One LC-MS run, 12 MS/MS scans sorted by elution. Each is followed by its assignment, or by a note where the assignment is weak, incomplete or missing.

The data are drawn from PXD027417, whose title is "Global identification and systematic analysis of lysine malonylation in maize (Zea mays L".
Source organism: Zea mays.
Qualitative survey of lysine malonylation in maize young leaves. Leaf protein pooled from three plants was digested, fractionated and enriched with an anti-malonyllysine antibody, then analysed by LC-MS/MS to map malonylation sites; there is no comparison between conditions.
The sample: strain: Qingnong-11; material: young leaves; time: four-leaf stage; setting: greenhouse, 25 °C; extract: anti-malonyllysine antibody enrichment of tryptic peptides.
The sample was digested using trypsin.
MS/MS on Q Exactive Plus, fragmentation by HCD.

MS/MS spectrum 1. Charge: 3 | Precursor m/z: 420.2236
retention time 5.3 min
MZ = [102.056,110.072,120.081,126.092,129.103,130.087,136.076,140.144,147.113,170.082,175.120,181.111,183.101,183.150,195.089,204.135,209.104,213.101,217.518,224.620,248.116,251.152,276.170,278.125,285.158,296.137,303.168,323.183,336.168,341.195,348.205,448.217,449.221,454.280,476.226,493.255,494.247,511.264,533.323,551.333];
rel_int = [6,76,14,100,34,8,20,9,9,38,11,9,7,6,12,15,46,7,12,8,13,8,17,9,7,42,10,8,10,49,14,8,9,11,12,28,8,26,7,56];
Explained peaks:
110.07 → immonium H
129.10 → y1-H2O
130.09 → y1-NH3
147.11 → y1
181.11 → a2
195.09 → HG internal
204.14 → y2
209.10 → b2
251.15 → LH internal
276.17 → y5++
278.13 → b3-H2O
296.14 → b3
323.18 → y3-H2O
341.20 → y3
348.21 → PLH internal
454.28 → y4
476.23 → b5-H2O
551.33 → y5
Suggested sequence: HASPTK(mal)PLHGK (prob. 99%)
Share of listed intensity explained: 54%

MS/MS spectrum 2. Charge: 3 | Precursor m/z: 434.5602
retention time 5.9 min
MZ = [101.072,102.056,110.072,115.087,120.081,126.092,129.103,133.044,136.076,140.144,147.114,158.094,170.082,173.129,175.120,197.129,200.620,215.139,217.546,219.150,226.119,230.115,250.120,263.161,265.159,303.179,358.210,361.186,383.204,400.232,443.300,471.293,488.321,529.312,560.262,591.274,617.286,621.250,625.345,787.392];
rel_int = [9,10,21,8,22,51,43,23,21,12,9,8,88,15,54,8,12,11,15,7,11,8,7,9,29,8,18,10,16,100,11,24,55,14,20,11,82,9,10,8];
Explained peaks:
101.07 → immonium Q
133.04 → immonium C(cam)
158.09 → y1-NH3
175.12 → y1
200.62 → y3++
230.12 → SAA internal
303.18 → y2
358.21 → b4
383.20 → y3-NH3
400.23 → y3
443.30 → a5
471.29 → b5
560.26 → y4
617.29 → y5
Suggested sequence: KSAALK(mal)GC(cam)PQR (prob. 99%)
Share of listed intensity explained: 43%

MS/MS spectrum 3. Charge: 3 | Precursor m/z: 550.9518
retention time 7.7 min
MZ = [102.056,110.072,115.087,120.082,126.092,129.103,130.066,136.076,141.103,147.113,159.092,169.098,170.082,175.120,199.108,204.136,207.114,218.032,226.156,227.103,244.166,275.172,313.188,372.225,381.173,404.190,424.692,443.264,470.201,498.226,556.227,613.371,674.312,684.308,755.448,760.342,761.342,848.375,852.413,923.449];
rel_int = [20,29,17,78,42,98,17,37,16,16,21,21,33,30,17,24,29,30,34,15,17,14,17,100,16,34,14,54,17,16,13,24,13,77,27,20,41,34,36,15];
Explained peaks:
102.06 → immonium E
129.10 → y1-H2O
147.11 → y1
204.14 → y2
226.16 → b2
275.17 → y3
372.23 → y4
443.26 → y5
556.23 → PAEEE internal
852.41 → b8
923.45 → b9
Suggested sequence: KPAEEEPAAAK(mal)APAGK (prob. 99%)
Share of listed intensity explained: 35%

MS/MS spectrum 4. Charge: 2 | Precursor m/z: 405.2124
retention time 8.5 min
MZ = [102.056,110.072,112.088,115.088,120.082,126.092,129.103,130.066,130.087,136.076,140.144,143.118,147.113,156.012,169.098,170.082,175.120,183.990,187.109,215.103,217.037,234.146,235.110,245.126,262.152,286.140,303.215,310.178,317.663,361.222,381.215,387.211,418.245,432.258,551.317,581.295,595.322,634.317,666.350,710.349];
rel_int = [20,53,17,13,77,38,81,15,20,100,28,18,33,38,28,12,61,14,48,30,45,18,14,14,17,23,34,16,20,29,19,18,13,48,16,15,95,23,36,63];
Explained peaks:
112.09 → immonium R-NH3
136.08 → immonium Y
175.12 → y1
187.11 → a2
215.10 → b2
245.13 → y2-NH3
262.15 → y2
361.22 → y3
432.26 → y4
595.32 → y5
710.35 → y6
Suggested sequence: VDYAVSR (prob. 99%)
Share of listed intensity explained: 40%

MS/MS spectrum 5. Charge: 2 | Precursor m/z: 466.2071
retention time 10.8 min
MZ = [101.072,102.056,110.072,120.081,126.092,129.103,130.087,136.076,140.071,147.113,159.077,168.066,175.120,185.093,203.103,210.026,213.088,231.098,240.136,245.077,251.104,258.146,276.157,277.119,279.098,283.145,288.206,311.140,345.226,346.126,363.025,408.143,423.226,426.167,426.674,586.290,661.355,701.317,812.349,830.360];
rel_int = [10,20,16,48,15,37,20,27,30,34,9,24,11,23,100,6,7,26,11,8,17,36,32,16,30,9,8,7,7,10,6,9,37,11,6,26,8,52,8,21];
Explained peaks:
102.06 → immonium E
120.08 → immonium F
129.10 → y1-H2O
130.09 → y1-NH3
136.08 → immonium Y
147.11 → y1
203.10 → a2
213.09 → b2-H2O
231.10 → b2
245.08 → ED internal
251.10 → DY-CO internal
258.15 → y2-H2O
276.16 → y2
277.12 → FE internal
279.10 → DY internal
283.15 → YF-CO internal
311.14 → YF internal
346.13 → b3
408.14 → EDY internal
423.23 → y3
426.17 → DYF internal
586.29 → y4
701.32 → y5
812.35 → y6-H2O
830.36 → y6
Suggested sequence: TEDYFEK (prob. 99%)
Share of listed intensity explained: 77%

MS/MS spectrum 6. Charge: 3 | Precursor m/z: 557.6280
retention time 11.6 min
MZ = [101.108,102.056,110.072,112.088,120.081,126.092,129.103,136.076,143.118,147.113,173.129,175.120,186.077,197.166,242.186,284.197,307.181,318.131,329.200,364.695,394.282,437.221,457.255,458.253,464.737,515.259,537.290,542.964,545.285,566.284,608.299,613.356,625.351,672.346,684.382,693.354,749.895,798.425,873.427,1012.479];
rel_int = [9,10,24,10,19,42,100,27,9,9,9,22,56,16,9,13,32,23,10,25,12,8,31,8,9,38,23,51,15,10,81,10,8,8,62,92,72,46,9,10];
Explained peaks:
101.11 → a1
102.06 → immonium E
112.09 → immonium R-NH3
175.12 → y1
242.19 → b2
307.18 → y6++
364.70 → y7++
457.26 → y5
458.25 → y5 iso1
464.74 → y9++
515.26 → y10++
608.30 → y11++
613.36 → y6
1012.48 → y10-NH3
Suggested sequence: KLK(mal)WTAEDRPAGGR (prob. 55%); else K(mal)LKWTAEDRPAGGR (prob. 45%)
Same sequence; the site is what is uncertain.

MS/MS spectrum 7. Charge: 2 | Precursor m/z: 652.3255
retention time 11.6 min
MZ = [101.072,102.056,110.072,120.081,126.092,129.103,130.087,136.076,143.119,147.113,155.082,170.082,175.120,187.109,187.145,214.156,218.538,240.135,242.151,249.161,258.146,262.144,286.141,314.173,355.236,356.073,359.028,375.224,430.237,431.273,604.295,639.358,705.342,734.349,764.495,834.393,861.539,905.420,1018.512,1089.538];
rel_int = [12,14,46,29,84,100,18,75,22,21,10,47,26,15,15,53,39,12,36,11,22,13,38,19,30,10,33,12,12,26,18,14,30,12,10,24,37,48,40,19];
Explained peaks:
102.06 → immonium E
129.10 → y1-H2O
130.09 → y1-NH3
147.11 → y1
187.11 → a1
258.15 → a2
262.14 → y2
286.14 → b2
314.17 → LAE internal
375.22 → y3
604.30 → y6
705.34 → y7
834.39 → y8
905.42 → y9
1018.51 → y10
1089.54 → y11
Suggested sequence: K(mal)ALAETGGDIDK (prob. 99%)
Share of listed intensity explained: 39%

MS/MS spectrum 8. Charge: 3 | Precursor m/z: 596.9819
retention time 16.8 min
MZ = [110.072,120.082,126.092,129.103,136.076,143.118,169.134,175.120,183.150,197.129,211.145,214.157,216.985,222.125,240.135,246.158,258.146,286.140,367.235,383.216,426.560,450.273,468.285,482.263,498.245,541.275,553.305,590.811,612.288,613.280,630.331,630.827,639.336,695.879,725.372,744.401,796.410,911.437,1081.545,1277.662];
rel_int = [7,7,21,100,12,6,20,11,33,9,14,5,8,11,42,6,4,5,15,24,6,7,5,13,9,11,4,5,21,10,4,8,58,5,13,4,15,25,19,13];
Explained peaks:
110.07 → immonium H
175.12 → y1
240.14 → b2-H2O
246.16 → y2
258.15 → b2
383.22 → y3
450.27 → b4-H2O
468.29 → b4
498.25 → y4
612.29 → y5
725.37 → y6
796.41 → y7
911.44 → y8
Suggested sequence: EKPLPVK(mal)DALNDHAR (prob. 99%)
Share of listed intensity explained: 30%

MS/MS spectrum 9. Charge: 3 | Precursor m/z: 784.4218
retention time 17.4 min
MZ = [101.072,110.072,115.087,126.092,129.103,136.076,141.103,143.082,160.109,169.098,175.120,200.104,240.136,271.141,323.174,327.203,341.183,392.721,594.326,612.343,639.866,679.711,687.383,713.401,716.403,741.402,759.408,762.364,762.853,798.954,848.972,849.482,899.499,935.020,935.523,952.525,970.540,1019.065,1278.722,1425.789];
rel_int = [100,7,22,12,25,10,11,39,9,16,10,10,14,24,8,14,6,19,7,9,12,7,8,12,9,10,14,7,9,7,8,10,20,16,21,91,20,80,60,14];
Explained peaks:
101.07 → immonium Q
115.09 → a2
141.10 → PA-CO internal
143.08 → b2
169.10 → PA internal
175.12 → y1
200.10 → AQ internal
240.14 → PAA internal
271.14 → b3
327.20 → PTK internal
341.18 → PAAT internal
392.72 → y7++
639.87 → y12++
687.38 → y6
713.40 → y13++
952.53 → y9
1278.72 → y12
1425.79 → y13
Suggested sequence: AAQPAATTK(mal)FPTKPAPPSQTVR (prob. 90%)
Share of listed intensity explained: 60%

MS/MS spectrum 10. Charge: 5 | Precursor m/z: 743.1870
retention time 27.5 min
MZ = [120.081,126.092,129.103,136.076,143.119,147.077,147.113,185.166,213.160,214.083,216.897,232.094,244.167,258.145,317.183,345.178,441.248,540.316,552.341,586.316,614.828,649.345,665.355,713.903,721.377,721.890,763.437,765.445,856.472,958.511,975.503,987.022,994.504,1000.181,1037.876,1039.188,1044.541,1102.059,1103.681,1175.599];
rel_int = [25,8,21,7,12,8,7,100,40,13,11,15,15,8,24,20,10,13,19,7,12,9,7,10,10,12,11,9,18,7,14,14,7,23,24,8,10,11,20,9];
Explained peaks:
120.08 → immonium F
129.10 → y1-H2O
147.11 → y1
185.17 → a2
213.16 → b2
214.08 → SSG-H2O internal
232.09 → SSG internal
258.15 → SGI internal
345.18 → SSGI internal
552.34 → y9++
649.35 → y5-NH3
713.90 → y12++
763.44 → y13++
765.45 → y6
856.47 → y15++
958.51 → y17++
987.02 → y18++
1044.54 → y19++
1102.06 → y20++
1103.68 → y9
1175.60 → y21++
Suggested sequence: LVSSGIIGK(mal)GHNIFDDGGFGEVHADPIKVERPHK (prob. 90%)
Share of listed intensity explained: 63%

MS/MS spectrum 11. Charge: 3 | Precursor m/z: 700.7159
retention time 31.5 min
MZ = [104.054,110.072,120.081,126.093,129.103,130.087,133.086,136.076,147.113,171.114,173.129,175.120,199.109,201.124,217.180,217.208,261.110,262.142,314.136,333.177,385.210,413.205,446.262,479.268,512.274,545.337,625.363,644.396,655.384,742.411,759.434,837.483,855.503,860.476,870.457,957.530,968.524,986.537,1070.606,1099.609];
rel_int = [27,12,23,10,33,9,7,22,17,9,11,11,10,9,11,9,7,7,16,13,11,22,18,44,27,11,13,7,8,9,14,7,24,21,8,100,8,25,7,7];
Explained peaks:
104.05 → immonium M
129.10 → y1-H2O
130.09 → y1-NH3
147.11 → y1
171.11 → PT-CO internal
173.13 → SL-CO internal
199.11 → PT internal
201.12 → SL internal
262.14 → y2
314.14 → PTD internal
333.18 → y3
413.21 → PTDV internal
446.26 → y4
479.27 → y9++
512.27 → PTDVV internal
545.34 → y5
625.36 → PTDVVI internal
644.40 → y6
742.41 → y7-NH3
759.43 → y7
860.48 → y8
957.53 → y9
968.52 → b18-H2O++
1070.61 → y10
Suggested sequence: AKEK(mal)GVSLMLPTDVVIADK (prob. 65%); else AK(mal)EKGVSLMLPTDVVIADK (prob. 35%)
Same sequence; the site is what is uncertain.

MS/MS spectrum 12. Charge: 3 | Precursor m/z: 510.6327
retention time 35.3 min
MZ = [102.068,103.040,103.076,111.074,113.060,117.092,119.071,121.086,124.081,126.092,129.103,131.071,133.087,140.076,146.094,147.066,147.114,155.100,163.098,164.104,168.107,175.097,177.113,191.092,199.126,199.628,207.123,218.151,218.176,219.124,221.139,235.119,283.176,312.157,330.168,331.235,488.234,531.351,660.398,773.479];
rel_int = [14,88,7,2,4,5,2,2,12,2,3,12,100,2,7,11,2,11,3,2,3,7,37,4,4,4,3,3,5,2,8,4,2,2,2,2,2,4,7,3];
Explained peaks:
129.10 → y1-H2O
147.11 → y1
218.15 → y2
331.24 → y3
488.23 → b4
531.35 → y5
660.40 → y6
773.48 → y7
Suggested sequence: VSSK(mal)IGVIESLLAK (prob. 90%)
Share of listed intensity explained: 6%